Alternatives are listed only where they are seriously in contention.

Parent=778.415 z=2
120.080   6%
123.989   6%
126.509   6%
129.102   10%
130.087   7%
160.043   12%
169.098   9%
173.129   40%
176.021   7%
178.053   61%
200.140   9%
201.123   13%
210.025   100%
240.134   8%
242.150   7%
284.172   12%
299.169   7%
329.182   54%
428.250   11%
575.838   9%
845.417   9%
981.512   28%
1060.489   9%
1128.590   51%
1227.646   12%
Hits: {"SIQVFDQQGVAVHK": "90%"}
PTMs: none
Monoisotopic mass: 1554.8154 Da
Species: Pseudomonas aeruginosa
Peak labels: {"120.08": "imm F", "129.10": "y(1)-H2O", "130.09": "y(1)-NH3", "173.13": "a(2)", "201.12": "b(2)", "242.15": "int. IQ", "284.17": "y(2)", "329.18": "b(3)", "428.25": "b(4)", "981.51": "y(9)", "1128.59": "y(10)", "1227.65": "y(11)"}

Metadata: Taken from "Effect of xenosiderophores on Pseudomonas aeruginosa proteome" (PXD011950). Sample organism: Pseudomonas aeruginosa PAO1. The sample was digested using trypsin. Instrument: Q Exactive.